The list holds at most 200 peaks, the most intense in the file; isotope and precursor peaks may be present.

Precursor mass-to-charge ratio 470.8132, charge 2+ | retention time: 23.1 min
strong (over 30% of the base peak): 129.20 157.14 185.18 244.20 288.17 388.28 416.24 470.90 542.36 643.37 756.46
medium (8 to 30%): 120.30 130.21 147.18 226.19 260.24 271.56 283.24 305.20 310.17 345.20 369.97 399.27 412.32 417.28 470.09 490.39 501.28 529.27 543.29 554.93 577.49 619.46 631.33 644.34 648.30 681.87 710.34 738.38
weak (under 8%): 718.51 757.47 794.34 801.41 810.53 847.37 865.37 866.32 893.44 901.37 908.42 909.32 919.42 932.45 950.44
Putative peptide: ALLTPGKLK
Reliability: near certain, 99%
Modified residues: none; Chemical formula: C44H81N11O11; Theoretical neutral mass: 939.6117 Da; Precursor error: +0.2 ppm; Matched intensity: 31%; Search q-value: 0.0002; Neutral mass: 939.612 Da
Assignments: y1 (147.18), a2 (157.14), b2 (185.18), y2 (260.24), y3 (388.28), b4 (399.27), y5 (542.36), y5 13C (543.29), y6 (643.37), y6 13C (644.34), y7 (756.46), y7 13C (757.47)

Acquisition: The enzyme used for digestion was trypsin. The fragmentation method was HCD, and the measurements were made on Orbitrap Fusion. Low-resolution MS/MS; allow 0.5 m/z on fragment masses.